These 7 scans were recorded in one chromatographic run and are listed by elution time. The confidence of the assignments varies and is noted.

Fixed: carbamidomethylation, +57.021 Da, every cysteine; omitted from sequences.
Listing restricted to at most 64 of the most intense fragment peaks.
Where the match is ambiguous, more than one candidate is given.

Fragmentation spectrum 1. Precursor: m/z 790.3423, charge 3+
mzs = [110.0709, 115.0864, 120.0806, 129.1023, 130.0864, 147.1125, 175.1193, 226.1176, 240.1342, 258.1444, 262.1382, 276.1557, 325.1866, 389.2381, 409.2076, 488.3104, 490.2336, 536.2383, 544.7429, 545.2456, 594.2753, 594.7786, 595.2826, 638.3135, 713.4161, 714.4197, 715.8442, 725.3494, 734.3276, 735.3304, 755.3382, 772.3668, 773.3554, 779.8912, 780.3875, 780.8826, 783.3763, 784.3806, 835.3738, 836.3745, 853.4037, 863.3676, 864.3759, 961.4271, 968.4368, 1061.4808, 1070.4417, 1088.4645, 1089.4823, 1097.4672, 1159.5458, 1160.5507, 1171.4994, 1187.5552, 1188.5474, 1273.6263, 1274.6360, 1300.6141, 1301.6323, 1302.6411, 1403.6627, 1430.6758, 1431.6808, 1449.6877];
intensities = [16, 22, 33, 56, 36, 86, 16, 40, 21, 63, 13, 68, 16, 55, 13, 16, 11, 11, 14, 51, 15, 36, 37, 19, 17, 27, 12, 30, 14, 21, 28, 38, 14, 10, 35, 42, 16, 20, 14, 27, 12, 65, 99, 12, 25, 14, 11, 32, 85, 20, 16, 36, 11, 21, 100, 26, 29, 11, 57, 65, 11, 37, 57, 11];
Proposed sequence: FDNQIHEADTTEDQSGATFDK
Estimated confidence: 99%
PTMs: none | Precursor error: -1.7 ppm | Explained intensity: 23% | Cleavages seen: 11 of 20
Peak identities: 110.0709 H immonium; 120.0806 F immonium; 129.1023 y_1-H2O; 130.0864 y_1-NH3; 147.1125 y_1; 262.1382 y_2; 409.2076 y_3; 638.3135 y_6; 725.3494 y_7; 734.3276 y_14-H2O²⁺; 755.3382 b_6; 836.3745 y_8-NH3; 853.4037 y_8; 968.4368 y_9; 1070.4417 b_9; 1097.4672 y_10; 1171.4994 b_10

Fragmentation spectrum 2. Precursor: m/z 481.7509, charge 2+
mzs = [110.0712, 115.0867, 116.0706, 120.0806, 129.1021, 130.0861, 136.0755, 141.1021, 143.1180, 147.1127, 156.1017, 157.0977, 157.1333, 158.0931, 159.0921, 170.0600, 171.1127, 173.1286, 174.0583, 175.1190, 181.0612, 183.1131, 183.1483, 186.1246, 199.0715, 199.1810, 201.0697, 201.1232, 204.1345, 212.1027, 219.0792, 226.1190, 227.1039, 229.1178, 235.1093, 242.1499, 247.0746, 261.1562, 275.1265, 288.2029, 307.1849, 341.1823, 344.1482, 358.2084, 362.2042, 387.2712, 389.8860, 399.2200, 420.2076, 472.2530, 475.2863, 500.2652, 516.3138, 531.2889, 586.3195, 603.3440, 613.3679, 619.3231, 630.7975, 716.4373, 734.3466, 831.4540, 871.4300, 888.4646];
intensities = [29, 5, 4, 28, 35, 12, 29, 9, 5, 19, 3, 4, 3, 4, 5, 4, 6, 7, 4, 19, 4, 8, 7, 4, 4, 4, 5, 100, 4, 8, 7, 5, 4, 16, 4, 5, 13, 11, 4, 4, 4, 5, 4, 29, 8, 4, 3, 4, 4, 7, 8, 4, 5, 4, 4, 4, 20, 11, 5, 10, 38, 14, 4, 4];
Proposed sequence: MDLQLTNK
Estimated confidence: 99%
PTMs: none | Precursor error: -3.1 ppm | Explained intensity: 22% | Cleavages seen: 7 of 7
Peak identities: 129.1021 y_1-H2O; 130.0861 y_1-NH3; 147.1127 y_1; 219.0792 a_2; 247.0746 b_2; 261.1562 y_2; 362.2042 y_3; 475.2863 y_4; 586.3195 y_5-NH3; 603.3440 y_5; 716.4373 y_6; 831.4540 y_7

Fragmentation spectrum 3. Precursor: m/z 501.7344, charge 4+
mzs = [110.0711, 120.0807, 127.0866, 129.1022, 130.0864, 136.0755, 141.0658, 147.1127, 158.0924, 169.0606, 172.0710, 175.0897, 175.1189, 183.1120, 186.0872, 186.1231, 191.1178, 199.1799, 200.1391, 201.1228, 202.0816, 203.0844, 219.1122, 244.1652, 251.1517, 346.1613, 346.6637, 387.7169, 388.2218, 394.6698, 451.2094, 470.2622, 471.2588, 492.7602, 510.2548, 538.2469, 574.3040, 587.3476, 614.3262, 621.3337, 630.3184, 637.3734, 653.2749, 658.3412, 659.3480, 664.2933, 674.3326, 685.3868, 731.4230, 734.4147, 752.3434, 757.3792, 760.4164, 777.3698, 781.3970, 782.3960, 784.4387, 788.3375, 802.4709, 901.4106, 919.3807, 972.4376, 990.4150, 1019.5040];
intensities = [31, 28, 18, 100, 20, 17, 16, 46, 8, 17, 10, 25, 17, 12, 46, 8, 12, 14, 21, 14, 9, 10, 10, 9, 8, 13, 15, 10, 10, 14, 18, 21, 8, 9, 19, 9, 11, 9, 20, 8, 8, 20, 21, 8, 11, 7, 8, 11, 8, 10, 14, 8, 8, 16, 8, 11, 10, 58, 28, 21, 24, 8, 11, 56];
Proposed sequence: LCRVEQDLAMGT[-18.0106]DAEGEK
Estimated confidence: 20%
Lower-ranked matches: LCRVEQDLAMGTD[-18.0106]AEGEK [5%]; LCRVEQDLAMGTDAE[-18.0106]GEK [5%]; LCRVEQDLAMGTDAEGE[-18.0106]K [5%]; other [65%]
The doubt is over which residue is modified.
Peak identities for the leading candidate: 129.1022 y_1-H2O; 130.0864 y_1-NH3; 147.1127 y_1; 394.6698 y_8²⁺; 451.2094 b_7²⁺; 658.3412 b_5; 788.3375 y_8; 901.4106 b_7; 919.3807 y_9; 990.4150 y_10

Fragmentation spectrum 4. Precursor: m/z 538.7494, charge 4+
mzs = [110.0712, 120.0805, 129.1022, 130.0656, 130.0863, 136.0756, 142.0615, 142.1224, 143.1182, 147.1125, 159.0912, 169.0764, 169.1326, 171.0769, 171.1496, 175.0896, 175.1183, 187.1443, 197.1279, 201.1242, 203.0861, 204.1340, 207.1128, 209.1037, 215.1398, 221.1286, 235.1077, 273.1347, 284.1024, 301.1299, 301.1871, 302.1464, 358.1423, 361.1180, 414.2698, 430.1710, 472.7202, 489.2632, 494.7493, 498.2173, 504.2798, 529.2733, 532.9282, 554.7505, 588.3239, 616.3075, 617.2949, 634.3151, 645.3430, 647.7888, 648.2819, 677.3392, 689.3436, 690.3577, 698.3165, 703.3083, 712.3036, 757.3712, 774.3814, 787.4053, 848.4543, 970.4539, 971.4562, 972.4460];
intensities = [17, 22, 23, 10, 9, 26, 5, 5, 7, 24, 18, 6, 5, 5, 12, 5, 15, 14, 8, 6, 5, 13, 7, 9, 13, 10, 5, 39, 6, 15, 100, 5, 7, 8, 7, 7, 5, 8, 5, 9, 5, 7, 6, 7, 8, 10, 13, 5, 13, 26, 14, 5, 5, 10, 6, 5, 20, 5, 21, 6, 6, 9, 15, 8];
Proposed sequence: HAEQERDELADEIANSAS[-18.0106]GK
Estimated confidence: 15%
Lower-ranked matches: HAEQERDELADEIANS[-18.0106]ASGK [10%]; HAEQERDELADE[-18.0106]IANSASGK [10%]; other [65%]
The doubt is over which residue is modified.
Peak identities for the leading candidate: 110.0712 H immonium; 129.1022 y_1-H2O; 130.0863 y_1-NH3; 147.1125 y_1; 204.1340 y_2; 207.1128 y_5-H2O²⁺; 209.1037 b_2; 273.1347 y_6²⁺; 498.2173 b_8²⁺; 554.7505 b_9²⁺; 616.3075 y_7; 647.7888 b_11²⁺; 703.3083 b_12-H2O²⁺; 712.3036 b_12²⁺; 972.4460 y_18²⁺

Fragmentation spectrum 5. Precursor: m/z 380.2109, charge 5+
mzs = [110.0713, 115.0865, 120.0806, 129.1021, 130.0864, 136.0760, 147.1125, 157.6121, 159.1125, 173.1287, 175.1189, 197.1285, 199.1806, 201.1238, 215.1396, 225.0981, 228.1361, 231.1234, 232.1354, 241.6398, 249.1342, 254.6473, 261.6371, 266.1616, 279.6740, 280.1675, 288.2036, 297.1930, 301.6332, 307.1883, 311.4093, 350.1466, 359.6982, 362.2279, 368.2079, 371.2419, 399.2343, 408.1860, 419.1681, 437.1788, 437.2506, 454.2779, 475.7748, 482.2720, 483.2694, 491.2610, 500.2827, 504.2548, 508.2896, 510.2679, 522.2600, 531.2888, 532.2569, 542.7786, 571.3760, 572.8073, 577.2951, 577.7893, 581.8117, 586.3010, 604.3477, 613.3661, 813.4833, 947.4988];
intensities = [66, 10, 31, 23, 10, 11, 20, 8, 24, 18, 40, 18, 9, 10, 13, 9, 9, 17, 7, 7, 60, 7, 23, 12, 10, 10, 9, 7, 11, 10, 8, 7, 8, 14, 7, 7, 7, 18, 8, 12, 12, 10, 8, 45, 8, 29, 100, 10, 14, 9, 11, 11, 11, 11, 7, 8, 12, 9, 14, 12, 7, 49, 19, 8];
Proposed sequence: KHLEINPDHSIIET[-18.0106]LR
Estimated confidence: 85%
Lower-ranked matches: KHLEINPDHSIIE[-18.0106]TLR [5%]
The doubt is over which residue is modified.
PTMs: dehydration on T14 | Precursor error: -1.9 ppm | Explained intensity: 63% | Cleavages seen: 11 of 15
Peak identities for the leading candidate: 110.0713 H immonium; 173.1287 SI-CO internal; 175.1189 y_1; 197.1285 T[-18.0106]L internal; 201.1238 SI internal; 225.0981 HS internal; 228.1361 IN internal; 241.6398 y_4-H2O²⁺; 249.1342 b_2-NH3; 254.6473 b_4²⁺; 266.1616 b_2; 288.2036 y_2; 307.1883 y_5²⁺; 350.1466 PDH internal; 359.6982 b_6-NH3²⁺; 368.2079 b_6²⁺; 371.2419 y_3; 437.1788 PDHS internal; 475.7748 y_8²⁺; 482.2720 y_4-H2O; 491.2610 b_4-NH3; 500.2827 y_4; 508.2896 b_4; 542.7786 b_9²⁺; 572.8073 y_10-H2O²⁺; 577.2951 b_10-H2O²⁺; 577.7893 b_10-NH3²⁺; 581.8117 y_10²⁺; 586.3010 b_10²⁺; 604.3477 b_5-NH3; 613.3661 y_5; 813.4833 y_7; 947.4988 b_8

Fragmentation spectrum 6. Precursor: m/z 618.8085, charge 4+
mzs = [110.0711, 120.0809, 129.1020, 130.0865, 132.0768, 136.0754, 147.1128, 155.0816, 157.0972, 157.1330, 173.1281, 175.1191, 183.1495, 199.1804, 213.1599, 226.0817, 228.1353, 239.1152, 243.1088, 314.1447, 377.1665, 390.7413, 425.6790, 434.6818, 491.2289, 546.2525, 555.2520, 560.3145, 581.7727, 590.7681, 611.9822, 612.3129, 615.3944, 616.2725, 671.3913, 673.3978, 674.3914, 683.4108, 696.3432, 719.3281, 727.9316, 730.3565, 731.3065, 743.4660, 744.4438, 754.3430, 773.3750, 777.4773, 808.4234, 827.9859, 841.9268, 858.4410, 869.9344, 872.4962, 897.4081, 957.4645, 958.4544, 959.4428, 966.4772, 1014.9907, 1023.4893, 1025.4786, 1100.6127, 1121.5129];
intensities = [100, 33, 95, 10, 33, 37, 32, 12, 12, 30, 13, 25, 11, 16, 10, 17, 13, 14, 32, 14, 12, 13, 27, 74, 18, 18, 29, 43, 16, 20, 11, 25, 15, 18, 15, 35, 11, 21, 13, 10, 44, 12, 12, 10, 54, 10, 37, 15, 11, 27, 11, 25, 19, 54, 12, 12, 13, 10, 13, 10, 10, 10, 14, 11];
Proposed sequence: NQALNTDNYGH[+15.9949]DLASVQALQRK
Estimated confidence: 35%
Lower-ranked matches: other [65%]
Peak identities: 110.0711 H immonium; 129.1020 y_1-H2O; 130.0865 y_1-NH3; 136.0754 Y immonium; 147.1128 y_1; 226.0817 b_2-NH3; 243.1088 b_2; 314.1447 b_3; 615.3944 y_5; 858.4410 y_15²⁺; 957.4645 y_17-H2O²⁺; 966.4772 y_17²⁺; 1014.9907 y_18-NH3²⁺; 1023.4893 y_18²⁺

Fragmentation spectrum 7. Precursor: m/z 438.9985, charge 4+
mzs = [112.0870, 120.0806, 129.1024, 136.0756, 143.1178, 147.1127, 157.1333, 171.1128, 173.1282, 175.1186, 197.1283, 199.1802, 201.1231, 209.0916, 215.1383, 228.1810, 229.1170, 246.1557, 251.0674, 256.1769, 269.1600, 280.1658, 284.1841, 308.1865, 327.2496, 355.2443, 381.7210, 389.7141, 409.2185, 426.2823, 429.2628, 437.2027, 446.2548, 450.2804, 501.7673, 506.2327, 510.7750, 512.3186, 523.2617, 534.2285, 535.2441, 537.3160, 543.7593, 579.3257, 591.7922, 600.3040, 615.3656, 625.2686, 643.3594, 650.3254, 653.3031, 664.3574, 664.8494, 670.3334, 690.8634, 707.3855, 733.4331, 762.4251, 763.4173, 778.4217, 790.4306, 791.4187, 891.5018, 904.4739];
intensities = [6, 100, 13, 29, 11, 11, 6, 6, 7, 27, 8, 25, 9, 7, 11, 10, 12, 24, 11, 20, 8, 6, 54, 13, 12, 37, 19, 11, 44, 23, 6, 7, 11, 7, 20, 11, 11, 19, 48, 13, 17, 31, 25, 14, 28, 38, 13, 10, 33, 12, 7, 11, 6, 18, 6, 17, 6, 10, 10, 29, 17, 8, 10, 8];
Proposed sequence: RVVAE[-18.0106]PVELAQEFRK
Estimated confidence: 90%
PTMs: dehydration on E5 | Precursor error: -1.9 ppm | Explained intensity: 45% | Cleavages seen: 11 of 14
Peak identities: 112.0870 R-NH3 immonium; 120.0806 b_2-NH3²⁺; 129.1024 y_1-H2O; 143.1178 VA-CO internal; 147.1127 y_1; 171.1128 VA internal; 197.1283 PV internal; 201.1231 VE-CO internal; 209.0916 E[-18.0106]P internal; 228.1810 a_2; 229.1170 VE internal; 256.1769 b_2; 269.1600 b_5²⁺; 327.2496 a_3; 355.2443 b_3; 389.7141 y_6²⁺; 426.2823 b_4; 437.2027 E[-18.0106]PVE internal; 446.2548 y_7²⁺; 450.2804 y_3; 501.7673 y_8-H2O²⁺; 510.7750 y_8²⁺; 537.3160 b_5; 579.3257 y_4; 664.3574 y_11²⁺; 690.8634 y_12-H2O²⁺; 707.3855 y_5; 733.4331 b_7; 778.4217 y_6; 790.4306 y_14-NH3²⁺; 891.5018 y_7

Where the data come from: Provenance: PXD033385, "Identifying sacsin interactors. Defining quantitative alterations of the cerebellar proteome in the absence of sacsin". The study's record names Homo sapiens and Mus musculus. Experimental condition: strain: C57BL/6; material: cerebellum; genotype: Sacs knockout; extract: whole tissue lysate (8 M urea); method: Orbitrap Exploris 480. Proteolysis: trypsin. Fragmentation by HCD.